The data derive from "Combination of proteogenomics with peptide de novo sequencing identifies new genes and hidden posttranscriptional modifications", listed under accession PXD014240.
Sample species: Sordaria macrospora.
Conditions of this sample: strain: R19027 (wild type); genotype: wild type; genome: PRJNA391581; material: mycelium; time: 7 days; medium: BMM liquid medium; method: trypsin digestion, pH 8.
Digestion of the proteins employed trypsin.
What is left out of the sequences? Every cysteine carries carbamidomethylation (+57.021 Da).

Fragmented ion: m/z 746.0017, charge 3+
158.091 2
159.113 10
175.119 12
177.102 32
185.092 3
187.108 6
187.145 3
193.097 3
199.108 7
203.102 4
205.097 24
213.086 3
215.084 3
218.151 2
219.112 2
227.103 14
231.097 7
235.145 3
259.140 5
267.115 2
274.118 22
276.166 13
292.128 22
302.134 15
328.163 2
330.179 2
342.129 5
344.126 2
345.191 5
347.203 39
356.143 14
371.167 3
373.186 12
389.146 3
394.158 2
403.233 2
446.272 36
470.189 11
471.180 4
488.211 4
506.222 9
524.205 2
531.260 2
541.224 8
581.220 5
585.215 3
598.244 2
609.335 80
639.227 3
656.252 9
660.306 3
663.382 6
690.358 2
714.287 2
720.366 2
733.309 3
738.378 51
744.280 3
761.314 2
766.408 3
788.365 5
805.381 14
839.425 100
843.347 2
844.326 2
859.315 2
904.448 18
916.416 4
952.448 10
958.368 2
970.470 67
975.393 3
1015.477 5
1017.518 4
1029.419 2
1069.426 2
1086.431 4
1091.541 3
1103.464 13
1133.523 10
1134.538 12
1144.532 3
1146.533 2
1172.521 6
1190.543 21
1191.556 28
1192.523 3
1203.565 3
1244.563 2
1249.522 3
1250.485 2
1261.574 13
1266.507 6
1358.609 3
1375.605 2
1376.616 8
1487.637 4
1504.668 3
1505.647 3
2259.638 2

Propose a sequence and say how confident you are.
GFSVDPEENAGYMTEYVATR
P(correct): 99%
Other contenders: none close

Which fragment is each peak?
y7 839.425; y5 609.335; y8 970.470; y6 738.378; y3 347.203; y4 446.272; a2 177.102; y10 M+1 1191.556; b2 205.097; b3-H2O 274.118; b3 292.128; y10 1190.543; internal SVD 302.134; internal PE 227.103; internal PEE 356.143; b11 1103.464; y2 276.166; y11 1261.574; y1 175.119; b4-H2O 373.186; internal PEEN 470.189; internal SV-CO 159.113; y9 1133.523; y8-H2O 952.448; b5 506.222; internal PEENA 541.224; internal TE 231.097; internal PE-CO 199.108; y10-H2O 1172.521; b12 1266.507; internal SV 187.108; internal DPE 342.129; y2-NH3 259.140; b11-NH3 1086.431; internal TE-CO 203.102; y13-NH3 1487.637; b5-H2O 488.211; b9 975.393; y12-NH3 1358.609; internal DP 213.086; y13 1504.668; internal DP-CO 185.092; y11-NH3 1244.563; y1-NH3 158.091; y6-H2O 720.366; internal TEY 394.158; b10-NH3 1029.419; b9-NH3 958.368; internal PEENAG 598.244; y3-NH3 330.179; b8-H2O 843.347